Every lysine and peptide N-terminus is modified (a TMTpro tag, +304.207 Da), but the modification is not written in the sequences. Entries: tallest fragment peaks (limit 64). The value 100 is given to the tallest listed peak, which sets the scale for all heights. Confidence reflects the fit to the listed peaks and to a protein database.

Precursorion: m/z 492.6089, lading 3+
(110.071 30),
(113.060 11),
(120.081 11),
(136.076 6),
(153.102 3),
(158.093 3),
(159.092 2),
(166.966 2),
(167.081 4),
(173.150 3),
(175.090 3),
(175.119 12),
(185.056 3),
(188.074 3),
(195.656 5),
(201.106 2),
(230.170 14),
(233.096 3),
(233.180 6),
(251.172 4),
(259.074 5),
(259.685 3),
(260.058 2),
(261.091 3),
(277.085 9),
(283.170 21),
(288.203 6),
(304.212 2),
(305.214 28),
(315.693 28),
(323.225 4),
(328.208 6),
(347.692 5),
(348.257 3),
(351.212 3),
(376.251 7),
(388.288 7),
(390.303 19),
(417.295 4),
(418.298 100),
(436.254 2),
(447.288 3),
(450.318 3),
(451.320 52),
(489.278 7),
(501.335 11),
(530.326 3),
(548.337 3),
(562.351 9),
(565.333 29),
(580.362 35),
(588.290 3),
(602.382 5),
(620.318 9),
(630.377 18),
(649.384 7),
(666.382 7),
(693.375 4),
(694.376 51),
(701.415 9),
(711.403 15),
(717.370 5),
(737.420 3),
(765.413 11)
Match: IM[Oxidation]EAMEK [secure]
Calculated monoisotopic mass: 1474.8021 Da
Error: +1.9 ppm
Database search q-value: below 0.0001
Observed mass: 1474.805 Da
Residues whose order the peaks leave open: none
Fragment assignments:
233.096  internal-ME-28
259.074  internal-M[Oxidation]E-18
261.091  internal-ME
277.085  internal-M[Oxidation]E
305.214  whole tag
347.692  y3-17(2+)
390.303  a1
418.298  b1
451.320  y1
501.335  b2-64
562.351  y2-18
565.333  b2
580.362  y2
630.377  b3-64
666.382  a3
694.376  b3
701.415  b4-64
711.403  y3
737.420  a4
765.413  b4

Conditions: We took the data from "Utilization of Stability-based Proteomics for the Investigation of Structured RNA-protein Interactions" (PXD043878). The sample was prepared from Homo sapiens. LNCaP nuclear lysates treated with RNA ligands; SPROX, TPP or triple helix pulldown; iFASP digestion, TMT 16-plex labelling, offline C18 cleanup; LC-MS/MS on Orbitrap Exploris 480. Experimental condition: strain: LNCaP; material: nuclear lysate. Proteins were subjected to digestion with trypsin. Instrument = Orbitrap Exploris 480; fragmentation = HCD.